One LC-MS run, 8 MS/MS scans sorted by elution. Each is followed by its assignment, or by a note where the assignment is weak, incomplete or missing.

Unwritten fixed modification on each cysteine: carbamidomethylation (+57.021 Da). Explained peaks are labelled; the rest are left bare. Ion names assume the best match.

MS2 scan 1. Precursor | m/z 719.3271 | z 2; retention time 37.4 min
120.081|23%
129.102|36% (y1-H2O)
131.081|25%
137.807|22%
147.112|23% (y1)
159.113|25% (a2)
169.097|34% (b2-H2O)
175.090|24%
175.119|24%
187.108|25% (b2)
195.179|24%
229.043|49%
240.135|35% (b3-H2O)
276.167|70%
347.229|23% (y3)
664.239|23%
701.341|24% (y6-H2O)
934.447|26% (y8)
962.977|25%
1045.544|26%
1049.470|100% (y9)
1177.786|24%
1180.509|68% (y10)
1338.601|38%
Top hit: VSAMDNTQEN[Deamidated]SLK
How sure: 55%
Not ruled out: VSAMDN[Deamidated]TQENSLK (35%); VSAMDNTQ[Deamidated]ENSLK (5%)
These differ only in where the modification sits.
Precursor neutral mass: 1436.640 Da

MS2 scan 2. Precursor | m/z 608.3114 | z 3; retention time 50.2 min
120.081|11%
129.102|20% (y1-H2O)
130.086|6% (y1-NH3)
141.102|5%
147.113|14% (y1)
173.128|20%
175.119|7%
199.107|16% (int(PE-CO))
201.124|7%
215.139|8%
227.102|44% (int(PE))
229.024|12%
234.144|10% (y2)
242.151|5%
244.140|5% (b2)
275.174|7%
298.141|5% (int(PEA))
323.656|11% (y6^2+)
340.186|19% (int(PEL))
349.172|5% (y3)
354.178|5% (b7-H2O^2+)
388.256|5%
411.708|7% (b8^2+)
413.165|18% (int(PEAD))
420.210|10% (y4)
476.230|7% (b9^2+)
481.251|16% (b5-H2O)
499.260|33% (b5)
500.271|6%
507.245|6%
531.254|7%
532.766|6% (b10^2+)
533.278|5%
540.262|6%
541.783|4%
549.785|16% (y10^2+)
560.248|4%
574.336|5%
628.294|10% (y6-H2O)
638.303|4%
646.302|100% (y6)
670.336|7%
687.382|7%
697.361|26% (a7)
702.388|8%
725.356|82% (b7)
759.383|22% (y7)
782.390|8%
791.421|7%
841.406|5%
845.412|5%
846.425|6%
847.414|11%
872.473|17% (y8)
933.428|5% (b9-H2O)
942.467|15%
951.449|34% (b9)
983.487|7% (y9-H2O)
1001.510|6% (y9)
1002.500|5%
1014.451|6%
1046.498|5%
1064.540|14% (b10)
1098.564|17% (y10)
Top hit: SRPASPEPELLPEADSK
How sure: 99%
PTMs: none; Elemental formula: C78H127N21O29; Theoretical neutral mass: 1821.9109 Da; Cleavages seen: 11 of 16; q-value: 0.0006; Precursor neutral mass: 1821.912 Da

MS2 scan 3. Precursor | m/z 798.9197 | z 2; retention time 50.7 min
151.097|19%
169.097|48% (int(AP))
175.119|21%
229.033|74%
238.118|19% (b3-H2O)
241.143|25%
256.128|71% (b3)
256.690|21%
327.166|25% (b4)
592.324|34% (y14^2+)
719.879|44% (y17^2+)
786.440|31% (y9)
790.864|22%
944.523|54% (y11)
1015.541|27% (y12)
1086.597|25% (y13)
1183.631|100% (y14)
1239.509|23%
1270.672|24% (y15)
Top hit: SAPASPAASAAGLAGQAAK
How sure: 90%
PTMs: none; Elemental formula: C67H113N21O24; Theoretical neutral mass: 1595.8267 Da; Cleavages seen: 8 of 18; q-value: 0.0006; Precursor neutral mass: 1595.825 Da

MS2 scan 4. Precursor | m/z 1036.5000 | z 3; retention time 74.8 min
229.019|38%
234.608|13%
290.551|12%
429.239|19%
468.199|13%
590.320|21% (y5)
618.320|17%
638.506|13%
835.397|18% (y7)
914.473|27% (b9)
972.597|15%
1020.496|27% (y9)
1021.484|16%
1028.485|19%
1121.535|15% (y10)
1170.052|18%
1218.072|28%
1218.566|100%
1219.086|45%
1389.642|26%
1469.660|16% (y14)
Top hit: AFSSSVVHVPGVNDIQSSSSTGQNMSQISR picked at isotope +1
How sure: 60%
Precursor neutral mass: 3106.478 Da (M+1 peak)

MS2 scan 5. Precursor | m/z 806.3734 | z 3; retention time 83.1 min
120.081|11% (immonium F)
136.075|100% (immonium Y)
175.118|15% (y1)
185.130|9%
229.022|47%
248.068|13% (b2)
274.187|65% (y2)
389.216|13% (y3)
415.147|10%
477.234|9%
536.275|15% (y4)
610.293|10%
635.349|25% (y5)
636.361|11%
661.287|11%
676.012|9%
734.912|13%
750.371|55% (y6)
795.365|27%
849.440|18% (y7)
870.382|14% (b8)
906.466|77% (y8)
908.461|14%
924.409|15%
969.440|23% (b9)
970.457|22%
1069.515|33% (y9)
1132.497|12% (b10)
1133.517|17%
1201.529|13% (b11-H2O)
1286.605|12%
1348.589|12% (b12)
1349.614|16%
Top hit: SCSPTHVTVYSEYGVDVFDVR
How sure: 99%
PTMs: only the fixed ones; Elemental formula: C106H157N27O36S; Theoretical neutral mass: 2416.1005 Da; Cleavages seen: 13 of 20; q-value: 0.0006; Precursor neutral mass: 2416.098 Da

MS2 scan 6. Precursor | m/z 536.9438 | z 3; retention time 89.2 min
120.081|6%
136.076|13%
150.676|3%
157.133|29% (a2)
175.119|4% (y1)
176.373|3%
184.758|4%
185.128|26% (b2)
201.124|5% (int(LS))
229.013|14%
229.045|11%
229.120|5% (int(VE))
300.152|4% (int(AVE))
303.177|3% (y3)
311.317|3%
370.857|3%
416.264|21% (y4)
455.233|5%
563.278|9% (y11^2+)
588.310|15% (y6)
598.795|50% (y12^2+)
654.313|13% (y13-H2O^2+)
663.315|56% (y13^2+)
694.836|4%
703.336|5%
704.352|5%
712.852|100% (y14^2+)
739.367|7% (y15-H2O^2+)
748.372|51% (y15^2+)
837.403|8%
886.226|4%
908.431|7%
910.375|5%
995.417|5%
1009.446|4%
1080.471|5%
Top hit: LAVEALSSLDGDLAGR with a sodium ion in place of a proton (+21.982 Da) (unlocalised)
How sure: 90%
Precursor neutral mass: 1607.810 Da

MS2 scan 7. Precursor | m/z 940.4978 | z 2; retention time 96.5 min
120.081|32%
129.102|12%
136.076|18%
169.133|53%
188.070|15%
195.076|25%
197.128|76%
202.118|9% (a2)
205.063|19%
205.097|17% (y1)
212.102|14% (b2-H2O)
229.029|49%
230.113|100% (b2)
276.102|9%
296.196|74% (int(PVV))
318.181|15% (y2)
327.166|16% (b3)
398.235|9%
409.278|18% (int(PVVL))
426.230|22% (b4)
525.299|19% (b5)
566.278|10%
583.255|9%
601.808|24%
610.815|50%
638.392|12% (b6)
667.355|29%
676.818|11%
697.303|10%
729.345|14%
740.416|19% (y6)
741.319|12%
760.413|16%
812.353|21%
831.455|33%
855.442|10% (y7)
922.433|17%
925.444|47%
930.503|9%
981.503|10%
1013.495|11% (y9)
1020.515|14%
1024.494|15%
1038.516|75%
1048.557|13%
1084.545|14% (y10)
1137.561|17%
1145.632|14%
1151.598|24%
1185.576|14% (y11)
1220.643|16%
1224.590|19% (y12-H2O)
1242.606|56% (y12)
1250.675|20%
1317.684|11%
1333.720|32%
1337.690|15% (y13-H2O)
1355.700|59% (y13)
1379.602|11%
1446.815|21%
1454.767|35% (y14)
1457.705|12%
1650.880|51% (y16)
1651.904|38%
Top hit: TQPVVLGTASADHTALLW
How sure: 99%
PTMs: none; Elemental formula: C85H134N22O26; Theoretical neutral mass: 1878.9840 Da; Cleavages seen: 12 of 17; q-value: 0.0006; Precursor neutral mass: 1878.981 Da

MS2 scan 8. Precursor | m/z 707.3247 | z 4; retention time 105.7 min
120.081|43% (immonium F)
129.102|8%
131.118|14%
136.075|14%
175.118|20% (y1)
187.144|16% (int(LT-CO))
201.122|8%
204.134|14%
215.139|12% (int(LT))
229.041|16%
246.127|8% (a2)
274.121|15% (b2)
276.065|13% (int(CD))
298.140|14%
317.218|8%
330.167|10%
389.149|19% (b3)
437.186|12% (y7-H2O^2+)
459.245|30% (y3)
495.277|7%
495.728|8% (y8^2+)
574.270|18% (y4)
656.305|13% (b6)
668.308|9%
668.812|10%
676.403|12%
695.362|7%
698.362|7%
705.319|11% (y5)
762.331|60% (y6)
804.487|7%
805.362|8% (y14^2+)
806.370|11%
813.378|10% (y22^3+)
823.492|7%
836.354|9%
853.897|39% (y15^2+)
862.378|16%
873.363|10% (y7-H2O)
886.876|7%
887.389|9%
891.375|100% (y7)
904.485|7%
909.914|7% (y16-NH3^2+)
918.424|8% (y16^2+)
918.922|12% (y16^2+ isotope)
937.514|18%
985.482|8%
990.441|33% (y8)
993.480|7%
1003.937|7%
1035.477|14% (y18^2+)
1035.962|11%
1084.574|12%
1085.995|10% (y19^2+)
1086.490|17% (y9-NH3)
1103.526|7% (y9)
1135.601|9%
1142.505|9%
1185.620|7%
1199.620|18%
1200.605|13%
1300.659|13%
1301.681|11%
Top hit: ICDPGLTSFEPEALGNLVEGMDFHR plus a sodium ion in place of a proton (+21.982 Da), site not determined
How sure: 90%
Precursor neutral mass: 2825.270 Da

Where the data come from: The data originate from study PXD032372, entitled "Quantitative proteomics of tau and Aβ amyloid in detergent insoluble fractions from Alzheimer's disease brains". The biological material was derived from Homo sapiens. Experimental condition: material: frontal cortex; clinical group: Alzheimer's disease. For digestion, trypsin was used. Run on Orbitrap Eclipse, fragmented with HCD.